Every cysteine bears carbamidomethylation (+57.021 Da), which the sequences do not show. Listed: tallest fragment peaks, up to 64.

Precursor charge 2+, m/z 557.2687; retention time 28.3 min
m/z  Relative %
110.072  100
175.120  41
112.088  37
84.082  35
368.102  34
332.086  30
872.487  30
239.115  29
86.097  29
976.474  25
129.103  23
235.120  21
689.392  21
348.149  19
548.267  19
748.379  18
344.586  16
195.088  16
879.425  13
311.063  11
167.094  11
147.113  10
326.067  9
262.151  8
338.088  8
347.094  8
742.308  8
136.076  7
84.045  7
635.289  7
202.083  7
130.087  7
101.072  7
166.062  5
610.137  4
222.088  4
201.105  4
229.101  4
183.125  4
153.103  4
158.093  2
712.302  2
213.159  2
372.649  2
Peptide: HPMLSNQMR
How sure: very high
Runners-up: none
Error: +0.8 ppm
Explained intensity: 50%
Cleavages seen: 5 of 8
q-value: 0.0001
Neutral mass: 1112.523 Da
Residues the ladder does not order: L4-S5, N6-M8
Peak identities:
110.072	imm(H)
175.120	y1
112.088	imm(R-NH3)
86.097	imm(L/I)
976.474	y8
235.120	b2
348.149	b3-H2O
548.267	y4
748.379	y6
879.425	y7
84.045	imm(Q-NH3)
202.083	int SN
101.072	imm(Q)
201.105	int PM-CO
229.101	int PM
158.093	y1-NH3

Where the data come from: Sample source (organism): Arabidopsis thaliana. Conditions of this sample: strain: Col-0; material: roots; treatment: naphthyl acetic acid; dose: 5 µM; time: 3 days after treatment (17 days growth); medium: 0.3x Murashige and Skoog, 1% sucrose, liquid; extract: anti-GFP co-immunoprecipitation of crosslinked microsomes. The protein sample was treated with trypsin for digestion. Which instrument? Q Exactive.